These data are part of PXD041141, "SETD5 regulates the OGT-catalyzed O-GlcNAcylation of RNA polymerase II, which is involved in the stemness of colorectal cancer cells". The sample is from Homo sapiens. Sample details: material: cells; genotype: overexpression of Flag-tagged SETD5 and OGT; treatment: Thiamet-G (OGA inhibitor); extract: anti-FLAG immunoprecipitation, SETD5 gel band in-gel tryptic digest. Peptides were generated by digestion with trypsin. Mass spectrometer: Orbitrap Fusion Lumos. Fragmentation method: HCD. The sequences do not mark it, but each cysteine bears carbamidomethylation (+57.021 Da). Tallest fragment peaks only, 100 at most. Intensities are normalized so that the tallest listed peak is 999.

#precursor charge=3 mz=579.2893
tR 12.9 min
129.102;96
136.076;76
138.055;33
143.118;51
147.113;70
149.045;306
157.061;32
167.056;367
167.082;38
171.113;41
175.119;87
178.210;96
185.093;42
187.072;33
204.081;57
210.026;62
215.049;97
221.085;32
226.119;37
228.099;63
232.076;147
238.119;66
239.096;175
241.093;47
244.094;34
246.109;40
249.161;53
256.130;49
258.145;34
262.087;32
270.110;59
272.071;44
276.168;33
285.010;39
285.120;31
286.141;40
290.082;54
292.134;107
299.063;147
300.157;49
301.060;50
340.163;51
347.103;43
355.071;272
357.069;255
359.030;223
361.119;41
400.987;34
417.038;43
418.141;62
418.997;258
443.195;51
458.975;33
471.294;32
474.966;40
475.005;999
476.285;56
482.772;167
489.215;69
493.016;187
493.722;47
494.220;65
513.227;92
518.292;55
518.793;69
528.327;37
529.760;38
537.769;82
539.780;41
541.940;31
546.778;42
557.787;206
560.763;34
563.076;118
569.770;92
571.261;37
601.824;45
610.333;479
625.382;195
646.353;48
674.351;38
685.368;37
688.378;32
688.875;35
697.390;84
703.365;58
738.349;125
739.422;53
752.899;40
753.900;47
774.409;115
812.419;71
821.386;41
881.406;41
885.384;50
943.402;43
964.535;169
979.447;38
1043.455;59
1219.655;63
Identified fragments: 147.113 -> y1 +K, 528.327 -> y4 +PQR, 625.382 -> y5 +P, 739.422 -> y6 +N, 964.535 -> y8 +PQ, 482.772 -> y8(2+), 518.292 -> y9(2+) +A, 1219.655 -> y11 +PS, 610.333 -> y11(2+), 688.378 -> y13(2+) +GV, 752.899 -> y14(2+) +E, 232.076 -> b2 +AC, 361.119 -> b3 +E, 418.141 -> b4 +G, 129.102 -> y1-H2O, 601.824 -> y11-NH3(2+), 204.081 -> a2, 518.793 -> y9(2+) iso1, 688.875 -> y13(2+) iso1
Candidate: ACEGVPSAPQNPPQRK
Est. probability: 99%
Mods: only the fixed ones
Elemental formula: C72H118N24O24S
Calculated monoisotopic mass: 1734.8472 Da
Intensity explained: 21%
Backbone bonds with an ion: 10 of 15
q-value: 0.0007
From protein: Histone-lysine N-methyltransferase SETD5 (SETD5, Q9C0A6)
Position in protein: 1049-1064
Species: Homo sapiens
Neutral mass: 1734.846 Da
Order not shown by the fragments: A1-C2, P6-S7, P9-Q10, P13-R15